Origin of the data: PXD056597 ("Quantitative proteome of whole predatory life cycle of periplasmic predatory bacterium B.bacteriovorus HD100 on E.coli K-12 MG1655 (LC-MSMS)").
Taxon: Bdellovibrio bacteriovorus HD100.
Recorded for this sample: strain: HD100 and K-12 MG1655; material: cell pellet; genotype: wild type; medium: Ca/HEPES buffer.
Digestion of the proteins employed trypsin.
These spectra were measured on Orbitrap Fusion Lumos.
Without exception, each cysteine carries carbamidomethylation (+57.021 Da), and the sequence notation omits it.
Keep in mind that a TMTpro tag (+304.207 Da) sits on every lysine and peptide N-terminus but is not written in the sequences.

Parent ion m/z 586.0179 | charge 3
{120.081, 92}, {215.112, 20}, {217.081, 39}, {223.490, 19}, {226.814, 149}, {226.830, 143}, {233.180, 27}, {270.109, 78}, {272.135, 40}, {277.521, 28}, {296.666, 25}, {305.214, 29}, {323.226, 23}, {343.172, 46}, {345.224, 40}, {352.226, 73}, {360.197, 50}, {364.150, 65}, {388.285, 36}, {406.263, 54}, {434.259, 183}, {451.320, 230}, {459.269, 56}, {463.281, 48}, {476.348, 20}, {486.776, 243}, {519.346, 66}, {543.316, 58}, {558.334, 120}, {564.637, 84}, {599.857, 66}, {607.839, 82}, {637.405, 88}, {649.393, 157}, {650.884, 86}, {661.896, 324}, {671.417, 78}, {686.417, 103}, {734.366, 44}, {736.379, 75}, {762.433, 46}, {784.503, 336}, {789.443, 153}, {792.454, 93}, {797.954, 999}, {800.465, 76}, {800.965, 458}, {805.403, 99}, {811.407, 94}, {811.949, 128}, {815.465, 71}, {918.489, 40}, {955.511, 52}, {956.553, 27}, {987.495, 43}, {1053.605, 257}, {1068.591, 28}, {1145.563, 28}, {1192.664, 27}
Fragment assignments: 360.197 is y4, 459.269 is y5, 558.334 is y6, 671.417 is y7, 784.503 is y8, 956.553 is y10, 1053.605 is y11, 661.896 is y13²⁺, 434.259 is b1, 352.226 is b3²⁺, 486.776 is b6²⁺, 543.316 is b7²⁺, 599.857 is b8²⁺, 649.393 is b9²⁺, 215.112 is y2-NH3, 272.135 is y3-NH3, 343.172 is y4-NH3, 1192.664 is y12-NH3, 686.417 is b3-NH3, 955.511 is b6-NH3, 1068.591 is b7-NH3, 406.263 is a1, 519.346 is a2, 270.109 is internal PGD, 305.214 is tag ion
Putative IDs:
  EIRPGDLIVVAGGR	confident, 99%
Modifications: only the fixed ones | Elemental formula: C71[13C]7H135N21[15N]2O22 | Calculated mass: 1755.0328 Da | Precursor mass error: -0.5 ppm | Intensity explained: 41% | Protein's organism: Bdellovibrio bacteriovorus | Precursor neutral mass: 1755.032 Da